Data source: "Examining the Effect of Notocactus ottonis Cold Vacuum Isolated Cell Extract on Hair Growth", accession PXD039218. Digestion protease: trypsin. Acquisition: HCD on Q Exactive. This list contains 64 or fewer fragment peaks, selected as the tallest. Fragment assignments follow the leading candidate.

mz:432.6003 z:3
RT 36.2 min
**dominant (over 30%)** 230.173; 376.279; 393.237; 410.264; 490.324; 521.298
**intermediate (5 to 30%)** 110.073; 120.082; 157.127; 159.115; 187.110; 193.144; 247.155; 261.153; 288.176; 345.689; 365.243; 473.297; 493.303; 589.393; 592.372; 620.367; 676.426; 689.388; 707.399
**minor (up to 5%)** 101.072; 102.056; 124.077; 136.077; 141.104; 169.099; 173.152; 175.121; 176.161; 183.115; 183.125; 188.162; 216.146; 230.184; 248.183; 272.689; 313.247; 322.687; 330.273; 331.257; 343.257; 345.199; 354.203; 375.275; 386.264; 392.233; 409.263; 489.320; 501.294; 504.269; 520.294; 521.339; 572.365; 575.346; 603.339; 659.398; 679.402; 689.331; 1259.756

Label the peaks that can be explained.
b(2) 521.298 | y(2) 490.324 | cleaved tag 230.173 | b(1) 393.237 | y(1) 376.279 | b(3) 620.367 | b(4)-18 689.388 | y(3) 589.393 | VS-28 internal 159.115 | b(4) 707.399 | y(2)-17 473.297 | a(2) 493.303 | y(4) 676.426 | a(1) 365.243 | a(3) 592.372 | VS internal 187.110 | a(4) 679.402 | y(3)-17 572.365 | VS-18 internal 169.099 | Q immonium 101.072 | Y immonium 136.077 | b(2)-17 504.269 | b(3)-17 603.339 | y(4)-17 659.398

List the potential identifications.
[TMT6plex]-YQVSVNK[TMT6plex], firm

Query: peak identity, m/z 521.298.
Identity of m/z 521.298: b(2) - the first 2 residues (YQ), charge 1+.

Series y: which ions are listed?
y1, y2, y3 and y4.

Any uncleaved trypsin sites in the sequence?
There are none.

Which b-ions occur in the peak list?
b1, b2, b3 and b4.